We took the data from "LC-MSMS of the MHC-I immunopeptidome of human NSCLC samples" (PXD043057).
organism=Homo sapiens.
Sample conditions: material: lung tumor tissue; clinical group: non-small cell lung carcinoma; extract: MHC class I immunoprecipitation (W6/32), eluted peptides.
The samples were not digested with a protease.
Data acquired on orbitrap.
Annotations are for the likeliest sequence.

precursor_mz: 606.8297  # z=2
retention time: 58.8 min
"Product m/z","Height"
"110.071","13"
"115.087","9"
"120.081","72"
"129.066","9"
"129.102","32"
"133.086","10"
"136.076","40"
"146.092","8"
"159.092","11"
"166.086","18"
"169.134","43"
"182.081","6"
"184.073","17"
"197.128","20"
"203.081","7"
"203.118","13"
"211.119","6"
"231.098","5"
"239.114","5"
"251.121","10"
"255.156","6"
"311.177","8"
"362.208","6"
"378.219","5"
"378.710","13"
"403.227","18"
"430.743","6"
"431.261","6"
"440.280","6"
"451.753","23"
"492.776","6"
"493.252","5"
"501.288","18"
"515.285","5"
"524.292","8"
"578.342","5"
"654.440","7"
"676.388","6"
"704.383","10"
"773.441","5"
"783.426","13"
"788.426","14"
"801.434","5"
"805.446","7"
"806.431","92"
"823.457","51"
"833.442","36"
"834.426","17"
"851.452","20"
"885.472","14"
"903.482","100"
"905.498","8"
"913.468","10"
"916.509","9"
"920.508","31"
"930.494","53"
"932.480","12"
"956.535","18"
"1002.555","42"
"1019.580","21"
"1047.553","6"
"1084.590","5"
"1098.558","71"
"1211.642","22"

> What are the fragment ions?
y1 +F	166.09
y3 +PV	362.21
y7	956.54
y8 +Q	1084.59
b5	704.38
b6 +F	851.45
b8 2+ +PV	524.29
b2-H2O	239.11
b6-H2O	833.44
b6-NH3	834.43
b7-H2O	930.49
b8-H2O 2+	515.29
a5	676.39
a6	823.46
imm F	120.08
imm Y	136.08

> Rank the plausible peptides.
1. QQKRYFPVF (prob. 0.99)

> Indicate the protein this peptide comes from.
Schlafen family member 5 (SLFN5, Q08AF3), residues 373 to 381.

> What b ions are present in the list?
b5, b6 and b8.

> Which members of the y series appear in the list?
y1, y3, y7 and y8.